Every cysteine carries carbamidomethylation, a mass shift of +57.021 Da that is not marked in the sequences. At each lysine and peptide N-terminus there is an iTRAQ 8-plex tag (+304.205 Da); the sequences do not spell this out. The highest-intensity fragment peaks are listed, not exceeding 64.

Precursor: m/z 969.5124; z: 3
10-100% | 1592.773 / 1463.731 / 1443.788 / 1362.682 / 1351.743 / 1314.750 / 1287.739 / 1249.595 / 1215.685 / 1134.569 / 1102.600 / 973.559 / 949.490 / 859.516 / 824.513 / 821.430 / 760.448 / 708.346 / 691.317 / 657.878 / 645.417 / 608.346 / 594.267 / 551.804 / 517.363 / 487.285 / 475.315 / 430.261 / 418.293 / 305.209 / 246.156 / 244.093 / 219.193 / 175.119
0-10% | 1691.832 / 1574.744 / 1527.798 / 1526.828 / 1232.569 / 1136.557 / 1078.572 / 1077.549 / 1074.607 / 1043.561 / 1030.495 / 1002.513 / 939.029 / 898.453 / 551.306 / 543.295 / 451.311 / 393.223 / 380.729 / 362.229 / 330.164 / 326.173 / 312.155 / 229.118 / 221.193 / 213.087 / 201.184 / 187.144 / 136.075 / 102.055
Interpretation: GLGLDVNELVETIDGQQLPW[+31.9898]FAR
Chance of being right: 0.90
Modified residues: dioxidation on W20
Monoisotopic mass: 2905.5128 Da
Explained intensity: 70%
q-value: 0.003
Protein match: Uncharacterized protein (PHATRDRAFT_50451, B7GE59)
Protein positions: 579-601
Protein's organism: Phaeodactylum tricornutum
Measured neutral mass: 2905.515 Da
Peak identities: 175.119 is y1, 246.156 is y2, 393.223 is y3, 708.346 is y5, 821.430 is y6, 949.490 is y7, 1077.549 is y8, 1134.569 is y9, 1249.595 is y10, 1362.682 is y11, 1463.731 is y12, 1592.773 is y13, 1691.832 is y14, 362.229 is b1, 475.315 is b2, 645.417 is b4, 760.448 is b5, 859.516 is b6, 973.559 is b7, 1102.600 is b8, 1215.685 is b9, 1314.750 is b10, 1443.788 is b11, 594.267 is y4-NH3, 691.317 is y5-NH3, 1232.569 is y10-NH3, 1574.744 is y13-H2O, 1526.828 is b12-H2O, 1527.798 is b12-NH3, 1074.607 is a8, 229.118 is internal-LD, 244.093 is internal-NE, 312.155 is internal-VET-H2O, 330.164 is internal-VET, 102.055 is imm E, 305.209 is whole tag

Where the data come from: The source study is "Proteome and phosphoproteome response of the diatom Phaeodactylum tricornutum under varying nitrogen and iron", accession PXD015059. Material from Phaeodactylum tricornutum was analysed. Conditions of this sample: material: cells. The proteins underwent trypsin digestion. Note that the instrument was LTQ Orbitrap Velos.